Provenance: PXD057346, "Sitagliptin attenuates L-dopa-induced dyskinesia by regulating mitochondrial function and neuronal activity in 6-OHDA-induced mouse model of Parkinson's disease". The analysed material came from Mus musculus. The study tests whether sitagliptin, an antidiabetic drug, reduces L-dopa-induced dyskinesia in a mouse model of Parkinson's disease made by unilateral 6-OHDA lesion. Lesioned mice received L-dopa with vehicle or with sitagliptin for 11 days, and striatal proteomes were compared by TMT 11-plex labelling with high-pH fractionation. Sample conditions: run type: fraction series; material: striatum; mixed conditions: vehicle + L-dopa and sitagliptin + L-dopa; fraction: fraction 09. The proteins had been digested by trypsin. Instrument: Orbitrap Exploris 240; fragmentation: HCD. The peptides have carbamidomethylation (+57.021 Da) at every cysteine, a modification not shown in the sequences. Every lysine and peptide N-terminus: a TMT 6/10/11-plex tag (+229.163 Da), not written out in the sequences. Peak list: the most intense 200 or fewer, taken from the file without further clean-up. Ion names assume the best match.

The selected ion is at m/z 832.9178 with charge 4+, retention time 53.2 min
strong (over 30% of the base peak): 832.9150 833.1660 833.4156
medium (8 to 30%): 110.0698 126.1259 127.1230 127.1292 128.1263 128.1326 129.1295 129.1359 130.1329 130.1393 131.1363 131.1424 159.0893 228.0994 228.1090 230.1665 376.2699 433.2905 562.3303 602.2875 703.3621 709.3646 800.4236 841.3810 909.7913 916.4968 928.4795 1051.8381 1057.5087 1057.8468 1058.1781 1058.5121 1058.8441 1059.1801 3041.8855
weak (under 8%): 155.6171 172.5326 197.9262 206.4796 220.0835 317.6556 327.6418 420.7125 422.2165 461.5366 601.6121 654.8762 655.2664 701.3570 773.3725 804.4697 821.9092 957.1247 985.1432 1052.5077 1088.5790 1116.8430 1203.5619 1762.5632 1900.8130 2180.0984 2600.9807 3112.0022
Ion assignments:
376.2699 → y1 +K
433.2905 → y2 +G
562.3303 → y3 +E
916.4968 → y6 +PAW
709.3646 → y17³⁺
909.7913 → y22³⁺
602.2875 → b3 +EQD
701.3570 → b4 +V
800.4236 → b5 +V
928.4795 → b6 +Q
1203.5619 → b8 +GW[Dioxidation]
832.9150 → prec⁴⁺
159.0893 → immonium W
230.1665 → tag ion
126.1259 → reporter
127.1230 → reporter
127.1292 → reporter
128.1263 → reporter
128.1326 → reporter
129.1295 → reporter
129.1359 → reporter
130.1329 → reporter
130.1393 → reporter
131.1363 → reporter
131.1424 → reporter
833.1660 → prec⁴⁺ isotope
833.4156 → prec⁴⁺ 2nd isotope
Top hit: EQDVVQGW[Dioxidation]RETSPTRGEPVPAWEGK - 35%
Measured neutral mass: 3327.642 Da